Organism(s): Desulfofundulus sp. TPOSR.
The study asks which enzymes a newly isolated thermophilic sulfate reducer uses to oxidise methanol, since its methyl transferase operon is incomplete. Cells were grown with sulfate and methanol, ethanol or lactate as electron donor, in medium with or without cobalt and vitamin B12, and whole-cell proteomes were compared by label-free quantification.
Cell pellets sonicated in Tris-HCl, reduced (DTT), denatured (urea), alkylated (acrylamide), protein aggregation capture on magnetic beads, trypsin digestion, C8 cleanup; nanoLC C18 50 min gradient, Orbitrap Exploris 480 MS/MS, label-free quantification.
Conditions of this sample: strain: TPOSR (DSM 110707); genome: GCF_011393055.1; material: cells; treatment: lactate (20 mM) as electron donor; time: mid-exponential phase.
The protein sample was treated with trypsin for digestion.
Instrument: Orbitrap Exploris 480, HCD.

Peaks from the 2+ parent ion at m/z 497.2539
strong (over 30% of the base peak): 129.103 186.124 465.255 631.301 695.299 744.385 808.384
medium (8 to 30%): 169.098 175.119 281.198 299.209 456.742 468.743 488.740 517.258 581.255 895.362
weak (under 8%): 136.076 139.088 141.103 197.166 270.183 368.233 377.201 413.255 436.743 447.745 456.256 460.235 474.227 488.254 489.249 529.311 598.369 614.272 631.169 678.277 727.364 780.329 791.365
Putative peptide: GKLNGM(ox)AMR
Certainty: strong, 90%
Other possibilities: GKLNGMAM(ox)R [very weak, 10%]
The peaks do not settle the modification site.
Mods: oxidation on M6; Molecular formula: C39H72N14O12S2; Calculated monoisotopic mass: 992.4896 Da; Intensity explained: 72%; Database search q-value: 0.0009; Measured neutral mass: 992.493 Da; Order not fixed by the main ion series: G5-M6, A7-M8
Fragment assignments for the first candidate: y1+ (175.119) | y3+ (377.201) | y5+ (581.255) | y6+ (695.299) | y7+ (808.384) | y8++ (468.743) | b2+ (186.124) | b3+ (299.209) | b4+ (413.255) | y4-CH4SO+ (460.235) | y5-CH4SO+ (517.258) | y6-CH4SO+ (631.301) | y6-NH3+ (678.277) | y7-CH4SO+ (744.385) | y8-CH4SO++ (436.743) | b2-NH3+ (169.098) | b3-H2O+ (281.198) | p-CH4SO++ (465.255) | p-H2O++ (488.254) | p-NH3++ (488.740)